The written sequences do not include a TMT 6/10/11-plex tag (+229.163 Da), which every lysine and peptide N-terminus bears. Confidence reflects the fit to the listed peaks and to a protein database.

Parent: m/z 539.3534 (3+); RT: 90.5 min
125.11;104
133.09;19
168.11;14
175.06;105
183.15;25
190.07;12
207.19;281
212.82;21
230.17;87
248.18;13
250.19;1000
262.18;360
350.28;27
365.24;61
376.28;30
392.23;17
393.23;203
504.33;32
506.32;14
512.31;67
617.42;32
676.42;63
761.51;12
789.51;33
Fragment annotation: y1 +K = 376.28, y2 +Q = 504.33, y3 +L = 617.42, b1 +Y = 393.23, b2 +I = 506.32, b4 +LG = 676.42, b5 +L = 789.51, a1 = 365.24, a5 = 761.51, tag ion = 230.17
Peptide: YILGLPILQK
Confidence: 99%
Modified residues: only the fixed ones | Formula: C73[13C]8H136N14[15N]2O17 | Monoisotopic mass: 1615.0478 Da | Error: -5.9 ppm | Intensity explained: 22% | Bond coverage: 7 of 9 | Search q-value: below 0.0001 | Protein match: Nicotinamide-nucleotide adenylyltransferase (NMNAT3, F6WRJ5) | Protein positions: 221-230 | Observed mass: 1615.038 Da | Residues whose order the peaks leave open: L3-G4, P6-I7

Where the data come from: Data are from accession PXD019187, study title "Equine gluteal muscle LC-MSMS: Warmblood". Organism: Equus caballus. Sample details: strain: Warmblood; material: gluteus medius muscle; mixed groups: myofibrillar myopathy and control horses in one TMT10 set; extract: RIPA buffer protein extract, tryptic peptides. Peptides were produced with trypsin as the protease. Instrument | Q Exactive HF.